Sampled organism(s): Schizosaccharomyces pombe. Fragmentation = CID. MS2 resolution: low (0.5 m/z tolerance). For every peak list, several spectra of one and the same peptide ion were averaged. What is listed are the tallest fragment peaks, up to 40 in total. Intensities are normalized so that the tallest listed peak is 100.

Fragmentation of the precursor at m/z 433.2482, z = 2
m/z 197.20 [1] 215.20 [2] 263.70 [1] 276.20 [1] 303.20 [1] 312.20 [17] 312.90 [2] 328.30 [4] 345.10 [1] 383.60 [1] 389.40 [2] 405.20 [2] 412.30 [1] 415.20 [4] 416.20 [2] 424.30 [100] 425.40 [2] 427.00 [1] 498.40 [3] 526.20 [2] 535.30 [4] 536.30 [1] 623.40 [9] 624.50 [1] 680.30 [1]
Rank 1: ELPHLTR (95%)
Modified residues: none
Chemical formula: C38H64N12O11
Monoisotopic mass: 864.4818 Da
Stretches of unproven order: E1-L2, P3-H4, L5-R7
Fragment annotation:
- 312.20: a3
- 389.40: y3
- 424.30: p-H2O^2
- 623.40: y5
- 624.50: y5 13C